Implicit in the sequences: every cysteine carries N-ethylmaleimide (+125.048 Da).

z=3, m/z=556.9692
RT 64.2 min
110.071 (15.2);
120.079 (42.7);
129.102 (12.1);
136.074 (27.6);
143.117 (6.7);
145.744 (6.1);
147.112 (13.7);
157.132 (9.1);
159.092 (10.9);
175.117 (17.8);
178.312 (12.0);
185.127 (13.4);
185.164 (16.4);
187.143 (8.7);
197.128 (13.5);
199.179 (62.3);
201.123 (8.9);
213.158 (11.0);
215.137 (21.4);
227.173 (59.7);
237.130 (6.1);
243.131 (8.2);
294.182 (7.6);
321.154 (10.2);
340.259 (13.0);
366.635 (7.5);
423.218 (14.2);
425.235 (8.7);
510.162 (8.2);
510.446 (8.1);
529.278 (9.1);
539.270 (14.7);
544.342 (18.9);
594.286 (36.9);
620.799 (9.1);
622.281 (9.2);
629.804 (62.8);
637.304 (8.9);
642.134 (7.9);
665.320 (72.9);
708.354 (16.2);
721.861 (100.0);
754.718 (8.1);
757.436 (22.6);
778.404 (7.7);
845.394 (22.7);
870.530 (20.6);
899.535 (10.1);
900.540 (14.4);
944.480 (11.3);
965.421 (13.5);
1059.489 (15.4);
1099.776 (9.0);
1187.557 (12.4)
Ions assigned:
- 721.861: y14++
- 665.320: y13++
- 629.804: y12++
- 199.179: a2
- 227.173: b2
- 120.079: immonium F
- 594.286: y11++
- 845.394: y7
- 708.354: y6
- 1059.489: y9
- 110.071: immonium H
- 423.218: y3
- 147.112: y1
- 185.127: int LA
- 340.259: b3
- 1187.557: y11
- 129.102: y1-H2O
- 944.480: y8
- 157.132: int LA-CO
- 620.799: y12-H2O++
- 637.304: y5
- 778.404: y15++
- 294.182: y2
Call: ILLAAGADVHAVDEFK (confidence 99%)
PTMs: none
Formula: C76H121N19O23
Calculated mass: 1667.8883 Da
Precursor mass error: -1.5 ppm
Order not fixed by the main ion series: G6-A7, V12-D13

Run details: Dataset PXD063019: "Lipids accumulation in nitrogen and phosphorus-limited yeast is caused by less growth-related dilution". The study's record names Yarrowia lipolytica and Rhodotorula toruloides. Recorded for this sample: strain: IFO0880; material: cells; method: label-free data-dependent acquisition, Orbitrap Fusion Lumos. Enzyme: trypsin. The fragments were produced by HCD.